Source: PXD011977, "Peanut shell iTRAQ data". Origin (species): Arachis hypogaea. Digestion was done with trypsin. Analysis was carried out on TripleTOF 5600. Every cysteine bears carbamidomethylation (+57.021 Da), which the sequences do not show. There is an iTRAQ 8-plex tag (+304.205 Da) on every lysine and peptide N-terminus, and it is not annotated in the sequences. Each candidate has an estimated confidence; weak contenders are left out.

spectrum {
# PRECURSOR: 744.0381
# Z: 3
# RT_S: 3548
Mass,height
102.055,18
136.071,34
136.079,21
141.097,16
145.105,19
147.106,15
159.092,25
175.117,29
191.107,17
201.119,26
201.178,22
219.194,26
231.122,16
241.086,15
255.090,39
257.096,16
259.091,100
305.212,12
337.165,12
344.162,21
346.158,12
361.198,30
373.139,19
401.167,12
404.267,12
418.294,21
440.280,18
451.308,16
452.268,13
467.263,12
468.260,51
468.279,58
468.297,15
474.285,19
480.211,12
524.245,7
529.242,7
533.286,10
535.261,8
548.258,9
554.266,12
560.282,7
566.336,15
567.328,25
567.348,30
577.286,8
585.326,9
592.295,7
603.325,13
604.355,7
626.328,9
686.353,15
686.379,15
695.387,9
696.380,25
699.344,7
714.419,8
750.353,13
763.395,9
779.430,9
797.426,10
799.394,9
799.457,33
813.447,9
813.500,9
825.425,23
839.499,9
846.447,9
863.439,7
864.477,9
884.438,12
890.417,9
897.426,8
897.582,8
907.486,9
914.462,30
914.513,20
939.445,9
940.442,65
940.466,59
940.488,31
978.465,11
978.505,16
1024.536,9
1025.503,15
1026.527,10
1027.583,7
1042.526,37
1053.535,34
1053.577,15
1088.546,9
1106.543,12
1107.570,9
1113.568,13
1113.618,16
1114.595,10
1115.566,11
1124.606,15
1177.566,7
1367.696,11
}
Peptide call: YVEEDIAQDLM(ox)ELWR
Probability: 0.99
PTMs: oxidation on M11
Molecular formula: C92[13C]7H152N23[15N]O32S
Calculated monoisotopic mass: 2229.0930 Da
Intensity explained: 28%
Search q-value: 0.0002
What each peak is: {"b5": 940.466, "b1": 468.279, "y8-CH4SO": 1042.526, "b6": 1053.535, "b2": 567.348, "y2": 361.198, "y1": 175.117, "imm(W)": 159.092, "b3": 696.380, "b4": 825.425, "y3": 474.285, "a1": 440.280, "imm(E)": 102.055, "y4": 603.325, "y9-CH4SO": 1113.568, "y5": 750.353, "whole tag": 305.212, "y8": 1106.543, "y7": 978.465, "y4-H2O": 585.326, "y9": 1177.566, "y6": 863.439}